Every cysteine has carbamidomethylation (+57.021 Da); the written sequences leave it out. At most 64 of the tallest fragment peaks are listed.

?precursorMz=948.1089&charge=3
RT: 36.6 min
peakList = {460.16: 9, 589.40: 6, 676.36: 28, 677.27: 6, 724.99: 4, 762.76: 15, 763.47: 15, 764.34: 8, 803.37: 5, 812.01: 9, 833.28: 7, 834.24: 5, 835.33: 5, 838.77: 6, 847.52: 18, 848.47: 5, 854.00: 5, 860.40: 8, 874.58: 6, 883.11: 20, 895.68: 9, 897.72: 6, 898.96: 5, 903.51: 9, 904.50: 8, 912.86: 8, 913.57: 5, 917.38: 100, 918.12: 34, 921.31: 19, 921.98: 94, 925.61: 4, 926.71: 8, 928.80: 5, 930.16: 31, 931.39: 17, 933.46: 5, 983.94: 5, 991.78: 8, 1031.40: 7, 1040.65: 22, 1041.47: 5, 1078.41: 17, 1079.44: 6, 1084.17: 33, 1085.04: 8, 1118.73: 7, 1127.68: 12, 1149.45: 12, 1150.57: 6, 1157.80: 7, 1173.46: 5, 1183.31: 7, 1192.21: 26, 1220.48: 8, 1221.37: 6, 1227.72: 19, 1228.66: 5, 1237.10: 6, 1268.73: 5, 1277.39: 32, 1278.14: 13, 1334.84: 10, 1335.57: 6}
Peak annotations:
- 460.16: y4
- 676.36: y6
- 677.27: y6 13C
- 724.99: y13(2+)
- 762.76: b15(2+)
- 763.47: y7
- 764.34: y7 13C
- 812.01: b16(2+)
- 835.33: b9-18
- 847.52: b17(2+)
- 883.11: b18(2+)
- 1040.65: b20(2+)
- 1078.41: y9
- 1079.44: y9 13C
- 1084.17: b21(2+)
- 1127.68: b22(2+)
- 1149.45: y10
- 1150.57: y10 13C
- 1192.21: b23(2+)
- 1220.48: y11
- 1221.37: y11 13C
- 1227.72: b24(2+) or y23-18(2+)
- 1277.39: b25(2+)
- 1334.84: b26(2+)
Peptide matches:
- AVAESAPVQHADAFEVAAEWSSEAVDR 99%
Formula: C123H184N34O44
Calculated monoisotopic mass: 2841.3206 Da
Explained intensity: 40%
Bonds covered: 11 of 26
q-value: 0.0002
Source protein: Uncharacterized protein Rv2197c (Rv2197c, P9WLI9)
Protein positions: 119-145
Neutral mass: 2841.305 Da
Residues whose order the peaks leave open: A1-F14, E19-W20, A24-V25

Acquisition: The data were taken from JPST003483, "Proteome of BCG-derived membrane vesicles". This sample is of Mycobacterium tuberculosis variant bovis BCG origin. Conditions of this sample: strain: BCG; material: membrane vesicles; extract: SDS-PAGE in-gel tryptic digest. Protease used: trypsin. Spectra were acquired on LTQ Orbitrap Velos Pro. Low-resolution MS/MS; allow 0.5 m/z on fragment masses.